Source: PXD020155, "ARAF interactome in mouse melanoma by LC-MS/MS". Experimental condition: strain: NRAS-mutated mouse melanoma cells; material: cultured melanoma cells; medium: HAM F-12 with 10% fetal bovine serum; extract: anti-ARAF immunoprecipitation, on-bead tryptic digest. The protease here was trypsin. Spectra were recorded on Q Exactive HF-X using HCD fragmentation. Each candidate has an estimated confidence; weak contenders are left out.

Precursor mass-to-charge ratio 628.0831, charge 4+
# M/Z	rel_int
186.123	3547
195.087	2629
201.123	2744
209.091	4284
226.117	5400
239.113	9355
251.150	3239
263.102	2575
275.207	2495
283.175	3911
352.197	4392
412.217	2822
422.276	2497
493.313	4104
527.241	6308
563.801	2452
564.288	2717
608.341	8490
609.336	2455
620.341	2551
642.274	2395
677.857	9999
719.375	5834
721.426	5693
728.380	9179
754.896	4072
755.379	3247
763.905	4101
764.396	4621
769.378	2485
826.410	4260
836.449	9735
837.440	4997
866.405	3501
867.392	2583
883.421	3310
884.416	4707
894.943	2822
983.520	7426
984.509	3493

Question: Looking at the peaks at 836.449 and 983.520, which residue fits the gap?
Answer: Observed difference: 147.071. Matching residue: phenylalanine (F). Residue mass: 147.068.

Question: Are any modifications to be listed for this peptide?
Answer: None.

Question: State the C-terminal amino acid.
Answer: Lysine (K).

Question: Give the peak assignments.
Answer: 275.207 (y2 +KK); 422.276 (y3 +F); 493.313 (y4 +A); 608.341 (y5 +D); 721.426 (y6 +L); 836.449 (y7 +D); 983.520 (y8 +F); 239.113 (b2 +TH); 352.197 (b3 +L); 412.217 (b7(2+)); 563.801 (b9(2+) +RF); 620.341 (b10(2+) +L); 677.857 (b11(2+) +D); 728.380 (b12(2+) +T); 763.905 (b13(2+) +A); 837.440 (b14(2+) +F); 894.943 (b15(2+) +D); 719.375 (b12-18(2+)); 754.896 (b13-18(2+)); 755.379 (b13-17(2+)); 251.150 (internal-HL); 263.102 (internal-FD)

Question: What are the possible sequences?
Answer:
#1 THLTELQRFLDTAFDLDAFKK [near certain, 99%]